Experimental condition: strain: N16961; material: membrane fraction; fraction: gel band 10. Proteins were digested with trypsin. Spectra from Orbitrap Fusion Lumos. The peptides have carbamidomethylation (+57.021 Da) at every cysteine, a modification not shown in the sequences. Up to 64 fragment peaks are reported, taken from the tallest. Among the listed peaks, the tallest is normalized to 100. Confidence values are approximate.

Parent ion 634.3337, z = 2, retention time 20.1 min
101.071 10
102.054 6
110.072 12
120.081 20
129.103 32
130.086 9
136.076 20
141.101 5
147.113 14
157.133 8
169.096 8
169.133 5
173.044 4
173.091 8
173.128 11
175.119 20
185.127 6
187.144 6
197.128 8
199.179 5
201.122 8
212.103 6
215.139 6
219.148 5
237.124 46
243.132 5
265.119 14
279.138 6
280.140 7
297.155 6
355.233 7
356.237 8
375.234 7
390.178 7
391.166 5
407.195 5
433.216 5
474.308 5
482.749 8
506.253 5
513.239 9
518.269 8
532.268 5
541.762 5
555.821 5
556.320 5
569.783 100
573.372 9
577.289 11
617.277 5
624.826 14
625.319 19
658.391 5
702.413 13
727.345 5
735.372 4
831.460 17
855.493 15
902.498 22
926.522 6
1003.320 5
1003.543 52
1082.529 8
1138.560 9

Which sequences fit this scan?
TYTAEEVVSLR
Certainty: probable, 90%

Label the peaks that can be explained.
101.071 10 ?
102.054 6 immonium E
110.072 12 ?
120.081 20 ?
129.103 32 ?
130.086 9 ?
136.076 20 immonium Y
141.101 5 ?
147.113 14 ?
157.133 8 ?
169.096 8 ?
169.133 5 ?
173.044 4 ?
173.091 8 ?
173.128 11 ?
175.119 20 y1
185.127 6 ?
187.144 6 ?
197.128 8 ?
199.179 5 ?
201.122 8 ?
212.103 6 ?
215.139 6 ?
219.148 5 ?
237.124 46 a2
243.132 5 ?
265.119 14 b2
279.138 6 ?
280.140 7 ?
297.155 6 ?
355.233 7 ?
356.237 8 ?
375.234 7 y3
390.178 7 ?
391.166 5 ?
407.195 5 ?
433.216 5 ?
474.308 5 y4
482.749 8 ?
506.253 5 ?
513.239 9 ?
518.269 8 ?
532.268 5 ?
541.762 5 ?
555.821 5 ?
556.320 5 ?
569.783 100 ?
573.372 9 y5
577.289 11 ?
617.277 5 ?
624.826 14 ?
625.319 19 ?
658.391 5 ?
702.413 13 y6
727.345 5 ?
735.372 4 ?
831.460 17 y7
855.493 15 ?
902.498 22 y8
926.522 6 ?
1003.320 5 ?
1003.543 52 y9
1082.529 8 ?
1138.560 9 ?

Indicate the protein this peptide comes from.
Isocitrate lyase (VC_0736, Q9KTZ4), residues 28 to 38.

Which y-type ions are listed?
y1, y3, y4, y5, y6, y7, y8 and y9.

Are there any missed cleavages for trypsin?
No.